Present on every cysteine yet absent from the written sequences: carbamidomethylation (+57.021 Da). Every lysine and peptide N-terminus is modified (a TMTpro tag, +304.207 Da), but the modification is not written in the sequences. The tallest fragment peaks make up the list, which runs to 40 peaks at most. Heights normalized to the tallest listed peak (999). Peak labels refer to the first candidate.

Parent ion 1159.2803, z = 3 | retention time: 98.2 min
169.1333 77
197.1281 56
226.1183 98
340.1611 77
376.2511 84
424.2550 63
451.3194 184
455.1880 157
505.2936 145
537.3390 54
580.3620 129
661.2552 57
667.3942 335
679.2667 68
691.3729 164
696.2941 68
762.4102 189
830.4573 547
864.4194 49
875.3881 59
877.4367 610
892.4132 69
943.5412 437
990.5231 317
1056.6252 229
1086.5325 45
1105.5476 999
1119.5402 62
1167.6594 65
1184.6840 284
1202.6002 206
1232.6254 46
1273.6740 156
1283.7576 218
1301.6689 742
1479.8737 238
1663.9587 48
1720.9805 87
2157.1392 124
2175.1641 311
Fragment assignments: 451.32 = y1; 580.36 = y2; 667.39 = y3; 830.46 = y4; 943.54 = y5; 1056.63 = y6; 1184.68 = y7; 1283.76 = y8; 1479.87 = y10; 1663.96 = y12; 1720.98 = y13; 2175.16 = y17; 376.25 = b1; 505.29 = b2; 691.37 = b3; 762.41 = b4; 877.44 = b5; 990.52 = b6; 1105.55 = b7; 1202.60 = b8; 1301.67 = b9; 1167.66 = y7-NH3; 2157.14 = y17-H2O; 1273.67 = a9; 169.13 = int. PV-CO; 197.13 = int. PV; 226.12 = int. PQ; 340.16 = int. PQN; 424.26 = int. PVVQ; 455.19 = int. PQND; 537.34 = int. PVVQI
Putative peptide: AEWADIDPVPQNDGPSPVVQIIYSEK
Confidence in the match: 99%
Calculated monoisotopic mass: 3474.8168 Da; Precursor error: +0.7 ppm; Explained intensity: 93%; Backbone bonds with an ion: 20 of 25; Protein match: Protein farnesyltransferase/geranylgeranyltransferase type-1 subunit alpha (Fnta, Q04631); Species: Rattus norvegicus

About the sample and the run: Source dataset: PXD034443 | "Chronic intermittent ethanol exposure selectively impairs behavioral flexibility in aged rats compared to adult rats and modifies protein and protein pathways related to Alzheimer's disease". This sample is of Rattus norvegicus origin. Proteolysis: trypsin. The experiment used Q Exactive HF as its mass spectrometer.